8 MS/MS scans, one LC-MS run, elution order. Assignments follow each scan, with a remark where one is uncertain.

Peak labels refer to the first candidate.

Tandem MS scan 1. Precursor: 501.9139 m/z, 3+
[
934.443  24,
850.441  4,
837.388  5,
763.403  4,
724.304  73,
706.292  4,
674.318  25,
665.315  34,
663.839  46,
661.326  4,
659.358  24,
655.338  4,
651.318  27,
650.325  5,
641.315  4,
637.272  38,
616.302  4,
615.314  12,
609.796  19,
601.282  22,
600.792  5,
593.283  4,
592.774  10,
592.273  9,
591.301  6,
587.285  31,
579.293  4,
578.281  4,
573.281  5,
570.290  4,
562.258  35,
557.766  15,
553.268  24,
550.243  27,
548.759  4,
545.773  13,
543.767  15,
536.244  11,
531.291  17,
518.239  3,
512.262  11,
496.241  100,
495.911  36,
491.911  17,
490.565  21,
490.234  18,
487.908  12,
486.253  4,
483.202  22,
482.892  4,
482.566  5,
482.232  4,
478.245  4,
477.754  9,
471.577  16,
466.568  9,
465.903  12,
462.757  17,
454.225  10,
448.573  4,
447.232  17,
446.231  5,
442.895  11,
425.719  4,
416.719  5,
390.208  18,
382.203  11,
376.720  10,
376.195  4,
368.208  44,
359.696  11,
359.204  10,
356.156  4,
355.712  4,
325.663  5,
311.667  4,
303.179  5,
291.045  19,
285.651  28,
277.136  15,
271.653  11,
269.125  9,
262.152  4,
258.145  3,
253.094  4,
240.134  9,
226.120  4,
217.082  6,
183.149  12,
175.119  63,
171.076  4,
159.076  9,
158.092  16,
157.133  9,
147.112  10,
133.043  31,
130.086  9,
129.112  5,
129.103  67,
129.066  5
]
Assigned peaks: -
Assignment: no peptide assigned

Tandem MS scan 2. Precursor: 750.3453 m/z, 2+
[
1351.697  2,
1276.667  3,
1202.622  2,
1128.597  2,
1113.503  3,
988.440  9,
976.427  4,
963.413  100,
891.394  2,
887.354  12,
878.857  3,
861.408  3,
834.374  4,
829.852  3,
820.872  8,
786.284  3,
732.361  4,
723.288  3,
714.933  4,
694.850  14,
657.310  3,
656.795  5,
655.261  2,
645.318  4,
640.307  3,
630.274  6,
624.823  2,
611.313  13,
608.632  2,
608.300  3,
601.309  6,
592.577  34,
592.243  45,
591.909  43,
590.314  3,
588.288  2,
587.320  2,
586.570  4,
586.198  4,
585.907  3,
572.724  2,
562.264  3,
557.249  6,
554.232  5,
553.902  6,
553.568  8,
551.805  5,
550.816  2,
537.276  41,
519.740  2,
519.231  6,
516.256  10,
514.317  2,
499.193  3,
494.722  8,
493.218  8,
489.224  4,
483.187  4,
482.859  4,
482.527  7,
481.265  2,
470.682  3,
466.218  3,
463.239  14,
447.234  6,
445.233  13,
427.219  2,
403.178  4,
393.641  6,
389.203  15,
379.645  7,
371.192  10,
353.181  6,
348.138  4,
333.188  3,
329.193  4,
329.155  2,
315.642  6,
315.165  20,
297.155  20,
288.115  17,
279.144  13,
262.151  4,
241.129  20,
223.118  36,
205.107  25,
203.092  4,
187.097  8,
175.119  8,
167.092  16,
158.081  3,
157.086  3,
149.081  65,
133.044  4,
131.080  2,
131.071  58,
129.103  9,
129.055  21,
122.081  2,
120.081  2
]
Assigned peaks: -
Assignment: no peptide assigned

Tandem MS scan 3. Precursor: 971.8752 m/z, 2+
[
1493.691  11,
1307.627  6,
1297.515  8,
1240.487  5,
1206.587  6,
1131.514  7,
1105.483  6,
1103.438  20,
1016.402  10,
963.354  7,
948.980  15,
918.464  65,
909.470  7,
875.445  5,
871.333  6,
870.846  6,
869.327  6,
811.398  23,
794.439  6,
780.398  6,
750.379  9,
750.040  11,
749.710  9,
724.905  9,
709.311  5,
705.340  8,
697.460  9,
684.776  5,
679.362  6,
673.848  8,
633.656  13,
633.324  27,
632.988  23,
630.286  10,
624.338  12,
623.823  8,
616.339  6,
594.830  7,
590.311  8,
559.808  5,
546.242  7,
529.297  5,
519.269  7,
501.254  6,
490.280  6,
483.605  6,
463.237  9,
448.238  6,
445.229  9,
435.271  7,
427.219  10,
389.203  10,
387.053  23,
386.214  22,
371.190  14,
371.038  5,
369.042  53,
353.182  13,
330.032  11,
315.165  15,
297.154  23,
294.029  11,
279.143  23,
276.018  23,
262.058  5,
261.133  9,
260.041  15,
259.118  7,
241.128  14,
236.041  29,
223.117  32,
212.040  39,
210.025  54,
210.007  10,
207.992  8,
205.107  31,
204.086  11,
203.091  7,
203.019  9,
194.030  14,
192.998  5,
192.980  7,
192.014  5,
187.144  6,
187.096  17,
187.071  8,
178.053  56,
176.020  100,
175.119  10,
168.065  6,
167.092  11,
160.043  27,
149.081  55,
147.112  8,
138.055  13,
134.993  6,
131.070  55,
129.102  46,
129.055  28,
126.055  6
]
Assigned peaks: y(1) 175.12 | y(4) 386.21 | y(5) 546.24 | y(12)^2 684.78 | y(6) 709.31 | y(7) 869.33 | y(16)^2 870.85 | precursor-NH3^2 963.35 | y(8) 1016.40 | y(9) 1103.44 | y(10) 1240.49 | y(11) 1297.52
Assignment: SDAGEDAGHSFC[Carbamidomethyl]YC[Carbamidomethyl]PGGR (fairly high)
Molecular formula: C78H111N25O30S2; Explained intensity: 7%; Residues whose order the peaks leave open: S1-D2, A3-D6, P15-G17

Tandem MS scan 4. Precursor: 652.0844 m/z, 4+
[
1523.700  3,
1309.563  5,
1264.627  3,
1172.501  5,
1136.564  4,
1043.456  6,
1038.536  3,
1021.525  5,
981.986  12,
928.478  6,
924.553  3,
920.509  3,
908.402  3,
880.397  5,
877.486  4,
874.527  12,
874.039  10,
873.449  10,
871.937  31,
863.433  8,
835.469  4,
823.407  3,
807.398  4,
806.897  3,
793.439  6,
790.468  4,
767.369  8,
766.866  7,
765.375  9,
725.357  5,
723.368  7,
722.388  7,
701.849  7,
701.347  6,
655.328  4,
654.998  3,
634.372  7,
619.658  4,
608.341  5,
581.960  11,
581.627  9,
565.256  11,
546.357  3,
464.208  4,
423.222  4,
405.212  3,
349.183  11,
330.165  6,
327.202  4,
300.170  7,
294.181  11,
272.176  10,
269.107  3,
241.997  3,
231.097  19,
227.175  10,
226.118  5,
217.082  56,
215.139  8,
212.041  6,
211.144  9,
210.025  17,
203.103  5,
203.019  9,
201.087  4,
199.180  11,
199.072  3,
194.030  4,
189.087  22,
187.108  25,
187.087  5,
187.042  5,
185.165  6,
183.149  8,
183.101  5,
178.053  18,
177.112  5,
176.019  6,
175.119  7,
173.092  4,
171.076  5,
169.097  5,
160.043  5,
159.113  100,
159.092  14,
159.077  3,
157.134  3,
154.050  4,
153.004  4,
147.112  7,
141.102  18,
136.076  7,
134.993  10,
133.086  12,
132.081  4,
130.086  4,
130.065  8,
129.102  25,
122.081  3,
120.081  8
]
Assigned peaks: Imm-Y 136.08 | Imm-W 159.09 | y(1) 175.12 | a(2) 272.18 | b(2) 300.17 | y(3) 349.18 | y(4) 464.21 | y(5) 565.26 | y(17)^3 655.00 | y(17)^3 iso1 655.33 | b(6)-H2O 722.39 | y(7) 765.38 | y(8) 880.40 | y(17)^2 981.99 | y(18)^2 1038.54 | y(9) 1043.46 | y(10) 1172.50 | y(11) 1309.56 | y(13) 1523.70
Assignment: LWTEIPTKITIHEYDSITDSSR (fairly high)
Molecular formula: C116H181N29O39; Explained intensity: 15%; Residues whose order the peaks leave open: L1-W2, T3-E4, P6-I9, T10-I11, S16-I17

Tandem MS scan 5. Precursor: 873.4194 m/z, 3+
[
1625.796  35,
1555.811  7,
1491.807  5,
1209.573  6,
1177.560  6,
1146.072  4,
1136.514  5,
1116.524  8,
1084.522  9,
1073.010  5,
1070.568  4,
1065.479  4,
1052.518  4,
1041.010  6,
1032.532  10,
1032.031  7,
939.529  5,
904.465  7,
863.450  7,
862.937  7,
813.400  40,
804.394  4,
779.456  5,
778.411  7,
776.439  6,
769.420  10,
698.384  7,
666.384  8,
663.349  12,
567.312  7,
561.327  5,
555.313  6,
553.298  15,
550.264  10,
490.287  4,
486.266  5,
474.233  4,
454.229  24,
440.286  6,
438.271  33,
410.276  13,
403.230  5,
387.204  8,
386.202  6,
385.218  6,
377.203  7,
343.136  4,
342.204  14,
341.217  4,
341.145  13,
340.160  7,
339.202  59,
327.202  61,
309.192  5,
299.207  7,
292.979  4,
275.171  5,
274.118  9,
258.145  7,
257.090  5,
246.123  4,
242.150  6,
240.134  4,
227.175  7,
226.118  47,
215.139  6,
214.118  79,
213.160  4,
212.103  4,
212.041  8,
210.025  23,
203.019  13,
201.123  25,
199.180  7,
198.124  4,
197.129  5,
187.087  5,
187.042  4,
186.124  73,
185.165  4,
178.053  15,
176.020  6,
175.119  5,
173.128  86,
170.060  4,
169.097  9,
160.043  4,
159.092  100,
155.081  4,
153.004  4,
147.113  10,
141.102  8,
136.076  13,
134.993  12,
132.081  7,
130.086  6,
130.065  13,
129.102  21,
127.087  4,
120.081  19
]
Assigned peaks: y(1)-H2O 129.10 | y(1)-NH3 130.09 | y(1) 147.11 | Imm-W 159.09 | a(2) 173.13 | b(2) 201.12 | y(2)-NH3 258.15 | y(2) 275.17 | y(3)-H2O 385.22 | y(3)-NH3 386.20 | b(3) 387.20 | y(3) 403.23 | b(4) 474.23 | y(4)-CH4SO 486.27 | y(4) 550.26 | y(5) 663.35 | y(6) 776.44 | y(14)^2 778.41 | y(19)-CH4SO^2 1041.01 | y(19)^2 1073.01 | y(20)-CH4SO^2 1084.52 | y(20)^2 1116.52 | y(21)-CH4SO^2 1177.56 | y(21)^2 1209.57 | y(14)-CH4SO 1491.81 | y(14) 1555.81
Assignment: SIWSSSM[Oxidation]MHPGPSALEQLLM[Oxidation]QQK (low); SIWSSSMM[Oxidation]HPGPSALEQLLM[Oxidation]QQK (low)

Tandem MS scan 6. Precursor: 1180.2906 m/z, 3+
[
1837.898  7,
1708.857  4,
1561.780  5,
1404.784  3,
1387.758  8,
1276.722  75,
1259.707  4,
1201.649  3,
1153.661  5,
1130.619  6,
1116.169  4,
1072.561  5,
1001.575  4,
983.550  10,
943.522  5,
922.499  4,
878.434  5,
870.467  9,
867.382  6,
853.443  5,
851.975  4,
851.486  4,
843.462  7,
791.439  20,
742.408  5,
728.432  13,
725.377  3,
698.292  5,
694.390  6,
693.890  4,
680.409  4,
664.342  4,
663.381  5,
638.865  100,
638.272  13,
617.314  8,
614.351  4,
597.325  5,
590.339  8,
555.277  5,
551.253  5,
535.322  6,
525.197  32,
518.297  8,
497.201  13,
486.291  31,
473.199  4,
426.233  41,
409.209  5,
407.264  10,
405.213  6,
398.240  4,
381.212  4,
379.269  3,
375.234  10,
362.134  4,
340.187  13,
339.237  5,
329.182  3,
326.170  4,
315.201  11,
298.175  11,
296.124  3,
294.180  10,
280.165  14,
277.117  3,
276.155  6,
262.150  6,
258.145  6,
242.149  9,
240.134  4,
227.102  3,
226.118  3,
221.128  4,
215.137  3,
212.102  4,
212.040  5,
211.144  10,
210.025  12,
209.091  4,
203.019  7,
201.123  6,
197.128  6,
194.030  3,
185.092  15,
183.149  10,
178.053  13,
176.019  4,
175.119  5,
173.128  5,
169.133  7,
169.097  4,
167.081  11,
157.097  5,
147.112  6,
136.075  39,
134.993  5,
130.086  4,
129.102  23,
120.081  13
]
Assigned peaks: Imm-F 120.08 | y(1)-H2O 129.10 | y(1)-NH3 130.09 | Imm-Y 136.08 | y(1) 147.11 | PS-CO internal 157.10 | PS-H2O internal 167.08 | PV-CO internal 169.13 | SL-CO internal 173.13 | PI-CO internal 183.15 | PS internal 185.09 | PV internal 197.13 | SL internal 201.12 | EP-H2O internal 209.09 | PI internal 211.14 | QP internal 226.12 | EP internal 227.10 | LQ internal 242.15 | y(2)-H2O 258.15 | y(2) 276.16 | FE internal 277.12 | PSL-H2O internal 280.17 | PPV internal 294.18 | PSL internal 298.18 | DPI internal 326.17 | SLQ internal 329.18 | PIK internal 339.24 | PLE internal 340.19 | b(3) 362.13 | YLQ internal 405.21 | PPVI internal 407.26 | PSLQ internal 426.23 | QTQD internal 473.20 | y(4) 486.29 | a(4) 497.20 | KLFE internal 518.30 | b(4) 525.20 | PPVIQ internal 535.32 | y(10)^2 590.34 | y(5)-NH3 597.33 | y(5) 614.35 | y(11)^2 638.87 | PPVIQQ internal 663.38 | y(12)-H2O^2 693.89 | PVIQQQ internal 694.39 | y(6)-NH3 725.38 | PIKLFE internal 728.43 | y(6) 742.41 | y(15)^2 851.49 | y(7)-NH3 853.44 | b(7) 867.38 | y(7) 870.47 | y(8) 983.55 | y(11)-NH3 1259.71 | y(11) 1276.72 | y(12)-NH3 1387.76 | y(12) 1404.78 | b(13) 1561.78 | b(14) 1708.86 | b(15) 1837.90
Assignment: [Gln->pyro-Glu]-QSYYLQTQDPIKLFEPSLQPPVIQQQPLEK (high)
Molecular formula: C164H252N38O49; Explained intensity: 75%; Residues whose order the peaks leave open: Q1-Y3, L5-T7, Q8-L13, P16-L18, P21-V22, P27-L28

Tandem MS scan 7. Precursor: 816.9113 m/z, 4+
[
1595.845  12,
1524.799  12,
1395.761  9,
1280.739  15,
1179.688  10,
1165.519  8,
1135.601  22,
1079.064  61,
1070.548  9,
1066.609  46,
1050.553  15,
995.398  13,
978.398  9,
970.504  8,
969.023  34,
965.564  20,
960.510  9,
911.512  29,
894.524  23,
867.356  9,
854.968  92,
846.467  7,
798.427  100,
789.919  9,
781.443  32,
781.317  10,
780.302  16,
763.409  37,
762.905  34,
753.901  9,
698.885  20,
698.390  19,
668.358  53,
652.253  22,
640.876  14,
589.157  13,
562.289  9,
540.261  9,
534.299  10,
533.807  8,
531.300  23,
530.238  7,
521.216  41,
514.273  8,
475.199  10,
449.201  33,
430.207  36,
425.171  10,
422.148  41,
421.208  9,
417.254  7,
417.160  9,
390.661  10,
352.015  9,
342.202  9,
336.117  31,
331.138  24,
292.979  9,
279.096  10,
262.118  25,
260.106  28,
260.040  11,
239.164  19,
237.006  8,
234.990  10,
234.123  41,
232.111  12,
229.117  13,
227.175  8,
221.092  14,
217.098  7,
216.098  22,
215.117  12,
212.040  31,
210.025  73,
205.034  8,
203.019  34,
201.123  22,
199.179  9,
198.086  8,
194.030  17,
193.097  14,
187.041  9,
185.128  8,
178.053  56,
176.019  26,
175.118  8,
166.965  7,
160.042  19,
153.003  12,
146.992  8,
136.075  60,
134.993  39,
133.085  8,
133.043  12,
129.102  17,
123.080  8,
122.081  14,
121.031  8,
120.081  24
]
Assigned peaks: Imm-F 120.08 | y(1)-H2O 129.10 | Imm-C(cam) 133.04 | Imm-Y 136.08 | LA internal 185.13 | GY-CO internal 193.10 | QS-H2O internal 198.09 | IL-CO internal 199.18 | DI-CO internal 201.12 | QS internal 216.10 | GY internal 221.09 | IL internal 227.18 | DI internal 229.12 | C[Carbamidomethyl]V-CO internal 232.11 | a(2) 234.12 | C[Carbamidomethyl]V internal 260.11 | b(2) 262.12 | YD internal 279.10 | GYD internal 336.12 | DIL internal 342.20 | AEDT internal 417.16 | y(3) 417.25 | b(3) 422.15 | IGYD internal 449.20 | MQSQ internal 475.20 | y(4)-NH3 514.27 | b(4) 521.22 | y(4) 531.30 | y(9)^2 533.81 | y(11)^2 640.88 | b(5) 652.25 | y(5) 668.36 | y(12)^2 698.39 | y(13)-H2O^2 753.90 | y(13)^2 762.91 | y(13)^2 iso1 763.41 | b(6) 780.30 | y(6) 781.44 | y(14)-NH3^2 789.92 | y(14)^2 798.43 | y(15)-NH3^2 846.47 | y(15)^2 854.97 | b(7) 867.36 | y(7) 894.52 | y(16)^2 911.51 | y(17)-NH3^2 960.51 | y(8) 965.56 | y(17)^2 969.02 | b(8) 995.40 | y(18)^2 1050.55 | y(9) 1066.61 | y(19)-NH3^2 1070.55 | y(19)^2 1079.06 | y(20)^2 1135.60 | b(10) 1165.52 | y(10) 1179.69 | y(11) 1280.74 | y(12) 1395.76 | y(13) 1524.80 | y(14) 1595.85
Assignment: NFC[Carbamidomethyl]VMQSQIGYDILAEDTITALLHNNRK (high)
Molecular formula: C141H226N40O45S2; Explained intensity: 68%; Residues whose order the peaks leave open: N1-F2, N26-K28

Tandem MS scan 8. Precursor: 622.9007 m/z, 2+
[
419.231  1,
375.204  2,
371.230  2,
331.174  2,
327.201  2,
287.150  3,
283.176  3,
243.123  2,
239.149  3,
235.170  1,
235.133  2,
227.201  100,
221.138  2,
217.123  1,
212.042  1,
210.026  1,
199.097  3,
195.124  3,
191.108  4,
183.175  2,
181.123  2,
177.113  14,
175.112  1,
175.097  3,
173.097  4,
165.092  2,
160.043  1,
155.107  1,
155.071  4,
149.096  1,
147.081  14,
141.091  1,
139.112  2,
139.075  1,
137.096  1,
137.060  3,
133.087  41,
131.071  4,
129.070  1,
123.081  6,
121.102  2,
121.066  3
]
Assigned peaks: -
Assignment: unknown

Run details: The sample was prepared from Mus musculus. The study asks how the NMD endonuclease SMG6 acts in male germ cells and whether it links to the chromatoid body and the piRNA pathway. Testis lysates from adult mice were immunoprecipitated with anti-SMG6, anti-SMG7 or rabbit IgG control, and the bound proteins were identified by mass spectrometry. Sample details: material: testis lysate; treatment: immunoprecipitation with anti-SMG7. Enzyme: trypsin. The measurements used LTQ Orbitrap Elite as the mass spectrometer and HCD for fragmentation.